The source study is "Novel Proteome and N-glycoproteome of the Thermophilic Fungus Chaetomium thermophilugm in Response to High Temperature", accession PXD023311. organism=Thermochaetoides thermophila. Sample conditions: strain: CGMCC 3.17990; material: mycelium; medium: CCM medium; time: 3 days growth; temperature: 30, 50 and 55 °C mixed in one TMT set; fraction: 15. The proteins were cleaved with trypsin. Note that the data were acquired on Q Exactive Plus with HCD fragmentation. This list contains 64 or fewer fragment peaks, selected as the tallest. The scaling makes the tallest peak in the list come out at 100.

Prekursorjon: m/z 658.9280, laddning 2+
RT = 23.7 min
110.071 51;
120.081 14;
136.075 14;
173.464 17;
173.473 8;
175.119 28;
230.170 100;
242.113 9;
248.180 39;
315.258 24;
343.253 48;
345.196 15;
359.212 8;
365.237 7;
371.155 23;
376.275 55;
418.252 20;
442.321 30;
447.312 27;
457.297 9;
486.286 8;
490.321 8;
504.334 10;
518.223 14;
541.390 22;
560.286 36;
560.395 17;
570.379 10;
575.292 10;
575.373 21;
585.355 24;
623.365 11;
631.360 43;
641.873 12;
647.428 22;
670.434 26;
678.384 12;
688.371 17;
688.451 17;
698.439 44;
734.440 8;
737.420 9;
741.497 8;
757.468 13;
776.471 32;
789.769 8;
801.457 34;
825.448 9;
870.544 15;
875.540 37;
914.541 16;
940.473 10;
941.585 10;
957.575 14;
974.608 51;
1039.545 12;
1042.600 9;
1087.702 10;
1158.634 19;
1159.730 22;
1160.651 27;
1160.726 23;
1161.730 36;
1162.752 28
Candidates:
1) [TMT6plex]-IVVESLAK[TMT6plex] (very strong, 99%)
Modifications: a TMT 6/10/11-plex tag on the N-terminus and a TMT 6/10/11-plex tag on K8 | Elemental formula: C55[13C]8H111N11[15N]2O16 | Error: -5.0 ppm | Cleavages seen: 7 of 7 | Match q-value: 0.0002 | Protein match: Vps41 beta-propeller domain-containing protein (CTHT_0020120, G0S390) | Location: 850-857 | Species: Chaetomium thermophilum | Precursor neutral mass: 1315.841 Da | Order not fixed by the main ion series: none
Marked peaks:
mz,ion
230.170,tag ion
315.258,a1
343.253,b1
376.275,y1
442.321,b2
447.312,y2
541.390,b3
560.395,y3
647.428,y4
670.434,b4
757.468,b5
776.471,y5
870.544,b6
875.540,y6
941.585,b7
957.575,y7-NH3
974.608,y7